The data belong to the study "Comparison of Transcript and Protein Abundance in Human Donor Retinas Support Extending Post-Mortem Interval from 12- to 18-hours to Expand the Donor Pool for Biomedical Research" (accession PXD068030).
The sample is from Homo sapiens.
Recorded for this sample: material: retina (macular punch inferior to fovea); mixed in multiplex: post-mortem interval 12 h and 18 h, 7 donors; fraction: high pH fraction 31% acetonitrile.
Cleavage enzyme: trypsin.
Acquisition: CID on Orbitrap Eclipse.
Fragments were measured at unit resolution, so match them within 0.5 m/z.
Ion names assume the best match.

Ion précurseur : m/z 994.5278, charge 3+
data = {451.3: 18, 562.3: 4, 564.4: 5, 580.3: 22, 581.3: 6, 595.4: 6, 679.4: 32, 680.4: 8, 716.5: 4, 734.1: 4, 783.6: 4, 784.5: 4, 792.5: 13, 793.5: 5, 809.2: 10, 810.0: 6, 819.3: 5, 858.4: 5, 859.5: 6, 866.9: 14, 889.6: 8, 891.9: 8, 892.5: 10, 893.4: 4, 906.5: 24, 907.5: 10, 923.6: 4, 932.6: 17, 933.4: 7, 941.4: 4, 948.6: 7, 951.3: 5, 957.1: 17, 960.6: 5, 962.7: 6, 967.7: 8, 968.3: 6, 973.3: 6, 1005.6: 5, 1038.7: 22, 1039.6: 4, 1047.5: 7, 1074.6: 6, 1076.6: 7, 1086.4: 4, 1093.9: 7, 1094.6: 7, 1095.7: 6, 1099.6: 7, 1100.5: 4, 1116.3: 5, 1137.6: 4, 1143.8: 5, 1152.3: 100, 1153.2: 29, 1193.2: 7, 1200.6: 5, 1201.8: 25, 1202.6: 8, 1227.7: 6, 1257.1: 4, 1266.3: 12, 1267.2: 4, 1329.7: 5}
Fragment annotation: 451.3 -> y1 +K(tmtpro) | 580.3 -> y2 +E | 679.4 -> y3 +V | 906.5 -> y5 +NI | 1005.6 -> y6 +V | 960.6 -> b6 | 1074.6 -> b7 +N | 809.2 -> b12++ | 866.9 -> b13++ +D | 932.6 -> b14++ +M | 1038.7 -> b16++ +LV | 1152.3 -> b18++ +NI | 1201.8 -> b19++ +V | 1266.3 -> b20++ +E | 562.3 -> y2-H2O | 792.5 -> y4 or b4 | 581.3 -> y2 iso1 | 680.4 -> y3 iso1 | 907.5 -> y5 iso1
Hits:
1) (tmtpro)-LLM(ox)NPANDGGQWDMLVNIVEK(tmtpro) (95%)
Modified residues: a TMTpro tag on the N-terminus, oxidation on M3 and a TMTpro tag on K21
Molecular formula: C119[13C]14H215N29[15N]4O39S2
Monoisotopic mass: 2980.5647 Da
Error: -1.1 ppm
Share of listed intensity explained: 55%
Cleavages seen: 10 of 20
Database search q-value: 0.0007
From protein: Bleomycin hydrolase (BLMH, Q13867)
Residues: 136-156
Neutral mass: 2980.562 Da